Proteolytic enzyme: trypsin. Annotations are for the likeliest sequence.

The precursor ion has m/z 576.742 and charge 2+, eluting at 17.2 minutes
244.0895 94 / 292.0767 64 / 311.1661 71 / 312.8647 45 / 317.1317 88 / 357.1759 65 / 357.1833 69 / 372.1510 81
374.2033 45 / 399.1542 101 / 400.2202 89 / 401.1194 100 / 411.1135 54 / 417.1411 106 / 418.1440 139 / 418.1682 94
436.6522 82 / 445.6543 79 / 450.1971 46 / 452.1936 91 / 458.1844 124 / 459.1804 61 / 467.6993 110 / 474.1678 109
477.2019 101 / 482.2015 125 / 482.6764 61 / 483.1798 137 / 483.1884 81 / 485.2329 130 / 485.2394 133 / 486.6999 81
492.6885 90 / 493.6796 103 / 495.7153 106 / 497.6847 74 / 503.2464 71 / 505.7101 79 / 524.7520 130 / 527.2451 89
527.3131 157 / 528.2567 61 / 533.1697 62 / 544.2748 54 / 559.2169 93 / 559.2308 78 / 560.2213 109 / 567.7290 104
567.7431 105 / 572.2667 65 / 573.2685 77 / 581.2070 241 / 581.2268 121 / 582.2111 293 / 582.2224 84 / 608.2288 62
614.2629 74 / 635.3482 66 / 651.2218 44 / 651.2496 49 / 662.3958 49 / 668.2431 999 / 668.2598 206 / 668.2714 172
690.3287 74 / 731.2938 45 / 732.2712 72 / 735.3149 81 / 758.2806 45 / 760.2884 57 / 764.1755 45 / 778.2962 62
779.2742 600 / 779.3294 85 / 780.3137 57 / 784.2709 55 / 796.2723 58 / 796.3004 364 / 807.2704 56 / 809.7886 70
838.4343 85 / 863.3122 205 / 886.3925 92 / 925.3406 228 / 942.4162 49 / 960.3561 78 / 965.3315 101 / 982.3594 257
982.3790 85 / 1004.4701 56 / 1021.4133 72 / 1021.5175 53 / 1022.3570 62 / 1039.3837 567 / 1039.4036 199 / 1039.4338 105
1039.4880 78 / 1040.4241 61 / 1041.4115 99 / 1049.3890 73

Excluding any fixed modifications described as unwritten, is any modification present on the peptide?
Yes. On the peptide: phosphorylation on Y8.

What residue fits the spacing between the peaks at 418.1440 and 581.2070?
A gap of 163.0630 fits tyrosine (Y), residue mass 163.0633.

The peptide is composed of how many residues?
9 residues in total.

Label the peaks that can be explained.
418.1440 y2, 581.2070 y3, 668.2431 y4, 796.3004 y5, 925.3406 y6, 982.3594 y7, 1039.3837 y8, 357.1759 b4, 485.2329 b5, 572.2667 b6, 401.1194 y2-NH3, 651.2218 y4-NH3, 778.2962 y5-H2O, 779.2742 y5-NH3, 965.3315 y7-NH3, 482.6764 y7-H2O++, 1022.3570 y8-NH3, 960.3561 b8-H2O, 567.7290 precursor-H2O++, 244.0895 int GGE, 372.1510 int GGEQ

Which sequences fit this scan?
1. LGGEQSYY(ph)R [0.95]

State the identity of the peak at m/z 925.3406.
For m/z 925.3406, the assignment is y6: the last 6 residues (EQSYYR), charge 1+.

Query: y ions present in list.
y2, y3, y4, y5, y6, y7 and y8.

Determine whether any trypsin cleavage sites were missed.
No.